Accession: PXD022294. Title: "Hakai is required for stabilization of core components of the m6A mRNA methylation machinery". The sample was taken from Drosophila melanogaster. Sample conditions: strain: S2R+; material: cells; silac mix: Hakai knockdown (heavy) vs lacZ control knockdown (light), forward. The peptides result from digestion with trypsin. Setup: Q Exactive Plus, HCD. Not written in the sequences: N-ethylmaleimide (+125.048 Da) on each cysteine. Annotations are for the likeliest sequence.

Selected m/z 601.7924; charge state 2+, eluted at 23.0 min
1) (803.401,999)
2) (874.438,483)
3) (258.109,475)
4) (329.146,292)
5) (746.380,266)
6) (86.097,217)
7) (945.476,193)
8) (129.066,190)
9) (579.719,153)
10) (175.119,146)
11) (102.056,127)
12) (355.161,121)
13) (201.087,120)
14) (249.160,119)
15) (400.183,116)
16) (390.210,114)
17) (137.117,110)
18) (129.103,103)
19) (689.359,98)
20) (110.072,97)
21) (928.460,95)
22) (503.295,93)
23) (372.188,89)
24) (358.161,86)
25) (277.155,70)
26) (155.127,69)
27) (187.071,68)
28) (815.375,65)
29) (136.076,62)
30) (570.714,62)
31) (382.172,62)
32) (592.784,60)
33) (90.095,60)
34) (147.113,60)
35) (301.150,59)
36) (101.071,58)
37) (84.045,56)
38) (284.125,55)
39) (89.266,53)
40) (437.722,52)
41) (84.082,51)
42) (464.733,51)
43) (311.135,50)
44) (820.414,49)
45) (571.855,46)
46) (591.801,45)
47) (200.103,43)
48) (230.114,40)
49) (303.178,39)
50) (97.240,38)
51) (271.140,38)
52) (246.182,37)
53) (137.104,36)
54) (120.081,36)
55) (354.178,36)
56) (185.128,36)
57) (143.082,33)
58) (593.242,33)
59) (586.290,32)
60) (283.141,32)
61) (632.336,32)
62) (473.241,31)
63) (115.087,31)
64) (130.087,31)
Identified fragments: 175.119 y1, 303.178 y2, 390.210 y3, 503.295 y4, 632.336 y5, 689.359 y6, 746.380 y7, 803.401 y8, 874.438 y9, 437.722 y9 2+, 945.476 y10, 473.241 y10 2+, 129.066 b2, 258.109 b3, 329.146 b4, 400.183 b5, 311.135 b4-H2O, 382.172 b5-H2O, 101.071 a2, 230.114 a3, 301.150 a4, 372.188 a5, 592.784 precursor-H2O 2+, 115.087 internal AA-CO, 143.082 internal AA, 187.071 internal GQ(deam), 200.103 internal AAG, 201.087 internal Q(deam)A, 84.045 imm E-H2O, 86.097 imm L/I, 102.056 imm E
Candidates, best first:
  AGQ(deam)AAGGGELSQR, confident
Modifications: deamidation on Q3; Monoisotopic mass: 1201.5687 Da; Precursor mass error: +1.3 ppm; Bonds covered: 11 of 12; From protein: Dymeclin (CG8230, Q7KNA0); Position in protein: 292-304; Taxon: Drosophila melanogaster